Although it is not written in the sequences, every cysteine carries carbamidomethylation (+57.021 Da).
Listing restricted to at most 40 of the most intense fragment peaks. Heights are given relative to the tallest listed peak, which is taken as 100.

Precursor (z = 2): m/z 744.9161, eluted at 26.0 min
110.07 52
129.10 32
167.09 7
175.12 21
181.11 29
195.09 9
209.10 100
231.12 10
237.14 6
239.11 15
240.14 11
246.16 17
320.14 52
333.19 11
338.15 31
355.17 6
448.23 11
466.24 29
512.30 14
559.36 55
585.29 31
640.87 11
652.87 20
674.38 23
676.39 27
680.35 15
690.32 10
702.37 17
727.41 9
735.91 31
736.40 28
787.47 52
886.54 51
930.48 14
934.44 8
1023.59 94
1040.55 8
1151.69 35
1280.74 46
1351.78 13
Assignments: imm H (110.07); y1 (175.12); a2 (181.11); b2 (209.10); internal-HV (237.14); b3-H2O (320.14); y3 (333.19); b3 (338.15); b4-H2O (448.23); b4 (466.24); y9²⁺ (512.30); y5 (559.36); b5-H2O (585.29); y11²⁺ (640.87); y6 (674.38); y12²⁺ (676.39); b6 (702.37); p-H2O²⁺ (735.91); p-NH3²⁺ (736.40); y7 (787.47); y8 (886.54); b8 (930.48); y9 (1023.59); y10 (1151.69); y11 (1280.74); y12 (1351.78)
Possible identities:
1. HAEKHVIDLIASR, 99%
Precursor error: -2.2 ppm; Backbone bonds with an ion: 10 of 12; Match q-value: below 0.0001; From protein: NDP-hexose 3-C-methyltransferase protein (FRAAL6253, Q0RCE9); Position in protein: 113-125

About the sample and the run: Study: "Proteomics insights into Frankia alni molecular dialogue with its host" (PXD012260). The sample was taken from Frankia alni ACN14a. Experimental condition: strain: ACN14a. Proteolytic enzyme: trypsin. The experiment used Q Exactive as its mass spectrometer.